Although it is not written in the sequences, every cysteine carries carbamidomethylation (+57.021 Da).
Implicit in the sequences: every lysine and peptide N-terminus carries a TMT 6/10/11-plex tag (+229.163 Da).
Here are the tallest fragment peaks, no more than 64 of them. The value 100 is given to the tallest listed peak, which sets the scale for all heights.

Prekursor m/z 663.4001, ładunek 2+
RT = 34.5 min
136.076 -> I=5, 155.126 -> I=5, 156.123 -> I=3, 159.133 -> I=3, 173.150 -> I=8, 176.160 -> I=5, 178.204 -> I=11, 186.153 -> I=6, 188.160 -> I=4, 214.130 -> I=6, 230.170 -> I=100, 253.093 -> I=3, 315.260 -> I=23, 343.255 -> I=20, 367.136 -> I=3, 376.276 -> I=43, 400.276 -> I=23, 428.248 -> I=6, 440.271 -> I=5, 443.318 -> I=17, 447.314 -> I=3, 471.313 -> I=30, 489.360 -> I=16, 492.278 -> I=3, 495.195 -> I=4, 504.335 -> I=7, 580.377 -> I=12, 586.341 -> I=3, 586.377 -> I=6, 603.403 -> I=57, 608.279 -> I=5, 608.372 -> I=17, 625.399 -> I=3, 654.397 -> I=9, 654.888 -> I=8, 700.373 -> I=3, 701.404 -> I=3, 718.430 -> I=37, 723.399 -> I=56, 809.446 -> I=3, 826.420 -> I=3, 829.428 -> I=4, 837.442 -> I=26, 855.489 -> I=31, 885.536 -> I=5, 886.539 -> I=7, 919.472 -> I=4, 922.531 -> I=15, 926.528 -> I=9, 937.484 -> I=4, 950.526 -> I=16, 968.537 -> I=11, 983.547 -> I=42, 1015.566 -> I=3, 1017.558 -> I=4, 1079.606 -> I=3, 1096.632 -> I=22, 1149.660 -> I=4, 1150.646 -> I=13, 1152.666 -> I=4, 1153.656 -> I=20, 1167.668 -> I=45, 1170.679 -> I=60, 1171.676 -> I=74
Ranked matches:
  LGAHDNLK - 0.99
Calculated mass: 1324.7869 Da; Precursor mass error: -0.9 ppm; Explained intensity: 63%; From protein: Fatty acid-binding protein, intestinal (Fabp2, P55050); Residues: 31-38; Species: Mus musculus; Observed mass: 1324.786 Da; Order taken from the database: none
Peaks accounted for:
230.170,cleaved tag
253.093,int(HD)
315.260,a1
343.255,b1
367.136,int(HDN)
376.276,y1
400.276,b2
428.248,y5²⁺
443.318,a3
471.313,b3
489.360,y2
492.278,y7²⁺
580.377,a4
586.377,y3-NH3
603.403,y3
608.372,b4
654.397,prec-H2O²⁺
654.888,prec-NH3²⁺
701.404,y4-NH3
718.430,y4
723.399,b5
809.446,a6
837.442,b6
855.489,y5
922.531,a7
926.528,y6
950.526,b7
983.547,y7

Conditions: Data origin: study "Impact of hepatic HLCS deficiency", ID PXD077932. Organism: Mus musculus. Conditions of this sample: run type: fraction series; material: liver; genotype: Hlcs floxed; time: 24 h fasted; tmt mix: eGFP-injected control and iCre-injected Hlcs liver knockout; fraction: 6. The proteins underwent trypsin digestion. Fragment spectra were generated by HCD and measured on Orbitrap Fusion Lumos.